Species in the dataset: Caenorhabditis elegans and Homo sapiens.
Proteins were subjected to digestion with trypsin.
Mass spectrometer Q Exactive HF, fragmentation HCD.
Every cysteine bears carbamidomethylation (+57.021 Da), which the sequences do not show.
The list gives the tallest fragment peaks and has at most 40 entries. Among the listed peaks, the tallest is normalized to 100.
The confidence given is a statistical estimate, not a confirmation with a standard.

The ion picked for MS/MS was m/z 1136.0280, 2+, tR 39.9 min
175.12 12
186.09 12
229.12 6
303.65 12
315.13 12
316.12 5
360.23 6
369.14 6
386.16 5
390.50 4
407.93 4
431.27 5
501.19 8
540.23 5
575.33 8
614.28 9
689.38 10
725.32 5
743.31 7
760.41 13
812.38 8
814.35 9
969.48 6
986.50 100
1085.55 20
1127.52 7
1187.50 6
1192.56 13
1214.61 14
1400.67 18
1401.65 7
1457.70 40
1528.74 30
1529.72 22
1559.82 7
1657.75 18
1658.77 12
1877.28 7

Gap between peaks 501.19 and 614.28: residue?
The two peaks differ by 113.09; this matches leucine or isoleucine (L/I), residue mass 113.08.

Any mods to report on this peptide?
No, none.

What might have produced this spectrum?
GQEADLEAGGEEVPEANGSAGKR
Estimated confidence: 99%
Not ruled out: n/a

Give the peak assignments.
175.12 y1; 186.09 b2; 229.12 internal-DL; 315.13 b3; 316.12 internal-EAD; 360.23 y3; 369.14 b4-NH3; 386.16 b4; 431.27 y4; 501.19 b5; 575.33 y6; 614.28 b6; 689.38 y7; 725.32 b7-H2O; 743.31 b7; 760.41 y8; 814.35 b8; 969.48 y10-NH3; 986.50 y10; 1085.55 y11; 1127.52 p-NH3(2+); 1214.61 y12; 1400.67 y14; 1457.70 y15; 1528.74 y16; 1657.75 y17

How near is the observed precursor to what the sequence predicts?
m/z (calc) = 1136.0278; error = +0.2 ppm.

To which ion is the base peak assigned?
The ion y10 gives the peak at m/z 986.50; it corresponds to the last 10 residues (PEANGSAGKR), charge 1+.